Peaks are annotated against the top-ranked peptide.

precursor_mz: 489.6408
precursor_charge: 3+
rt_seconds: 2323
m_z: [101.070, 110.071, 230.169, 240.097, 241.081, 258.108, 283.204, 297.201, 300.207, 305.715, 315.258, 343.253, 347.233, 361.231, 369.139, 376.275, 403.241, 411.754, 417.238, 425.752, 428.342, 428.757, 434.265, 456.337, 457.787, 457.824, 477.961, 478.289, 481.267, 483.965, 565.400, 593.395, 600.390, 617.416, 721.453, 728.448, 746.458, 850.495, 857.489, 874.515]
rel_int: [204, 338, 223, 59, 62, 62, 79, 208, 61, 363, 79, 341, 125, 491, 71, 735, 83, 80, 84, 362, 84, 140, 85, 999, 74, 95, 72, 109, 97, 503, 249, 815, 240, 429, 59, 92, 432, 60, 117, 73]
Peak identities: y1 +K(tmt) (376.275) | y3 +QL (617.416) | y4 +E (746.458) | y5 +Q (874.515) | b1 +(tmt)-L (343.253) | b2 +L (456.337) | b3 +H (593.395) | b3^2 (297.201) | b4 +Q (721.453) | b4^2 (361.231) | b5 +E (850.495) | b5^2 (425.752) | y3-NH3 (600.390) | y4-H2O (728.448) | y5-NH3 (857.489) | y5-H2O^2 (428.757) | b5-NH3^2 (417.238) | b6-NH3^2 (481.267) | a1 (315.258) | a2 (428.342) | a3 (565.400) | precursor-NH3^3 (483.965) | int. QE-H2O (240.097) | int. QE (258.108) | Imm-Q (101.070) | Imm-H (110.071) | tag ion (230.169)
Putative IDs:
* (tmt)-LLHQEQLK(tmt) - 0.99
Chemical formula: C61[13C]8H117N15[15N]2O17
Error: -1.1 ppm
Backbone bonds with an ion: 6 of 7
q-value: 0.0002
Protein match: 3-hydroxyanthranilate 3,4-dioxygenase (HAAO, A0ABI7XLV2)
Location: 26-33
Organism: Felis catus
Observed mass: 1465.901 Da
Stretches of unproven order: Q6-L7

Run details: In terms of species, the sample is from Felis catus. Sample details: material: kidney cortex. Protease used: trypsin. The instrument used was Orbitrap Fusion Lumos.